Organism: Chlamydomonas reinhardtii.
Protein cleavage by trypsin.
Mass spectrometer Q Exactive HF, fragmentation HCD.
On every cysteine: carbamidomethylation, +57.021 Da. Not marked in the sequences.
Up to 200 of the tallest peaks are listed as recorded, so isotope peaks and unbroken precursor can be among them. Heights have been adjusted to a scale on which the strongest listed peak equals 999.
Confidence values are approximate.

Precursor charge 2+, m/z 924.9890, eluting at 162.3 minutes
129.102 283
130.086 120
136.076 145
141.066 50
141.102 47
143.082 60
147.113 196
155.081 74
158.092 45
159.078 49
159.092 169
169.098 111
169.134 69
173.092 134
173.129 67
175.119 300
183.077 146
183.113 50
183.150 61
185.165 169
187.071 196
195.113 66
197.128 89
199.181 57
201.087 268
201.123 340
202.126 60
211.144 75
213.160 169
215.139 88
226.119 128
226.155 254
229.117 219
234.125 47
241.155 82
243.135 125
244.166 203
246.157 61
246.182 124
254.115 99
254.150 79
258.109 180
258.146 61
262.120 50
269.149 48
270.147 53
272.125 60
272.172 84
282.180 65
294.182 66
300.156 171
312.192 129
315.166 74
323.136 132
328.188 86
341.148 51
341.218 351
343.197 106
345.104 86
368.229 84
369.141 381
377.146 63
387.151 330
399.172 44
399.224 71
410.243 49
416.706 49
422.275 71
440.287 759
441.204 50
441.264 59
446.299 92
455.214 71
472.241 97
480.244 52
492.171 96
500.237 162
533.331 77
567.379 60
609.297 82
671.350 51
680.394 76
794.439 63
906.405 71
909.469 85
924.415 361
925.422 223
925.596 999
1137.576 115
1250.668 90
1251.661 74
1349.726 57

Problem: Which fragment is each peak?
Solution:
ion	m/z
y1	147.113
y2	246.182
y4	446.299
y5	533.331
y6	680.394
y7	794.439
y8	909.469
y10	1137.576
y11	1250.668
y12	1349.726
b2	201.087
b3	272.125
b4	387.151
b5	500.237
y1-18	129.102
y1-17	130.086
b2-18	183.077
b3-18	254.115
b4-18	369.141
a2	173.092
a5	472.241
int. AAD	258.109
int. ADI	300.156
int. DIV	328.188
int. DDN	345.104
int. DNF	377.146
int. ADIV	399.224
int. DDNF	492.171
y11 M+1	1251.661

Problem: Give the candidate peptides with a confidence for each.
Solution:
1) EAADIVILDDNFSSIVK - 99%

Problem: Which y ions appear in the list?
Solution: y1, y2, y4, y5, y6, y7, y8, y10, y11 and y12.

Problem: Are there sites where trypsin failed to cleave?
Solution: No missed sites.

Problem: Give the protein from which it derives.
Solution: Calcium-transporting ATPase (CHLRE_09g388850v5, A0A2K3DDM4), residues 742 to 758; number of other genes with the same peptide: 1.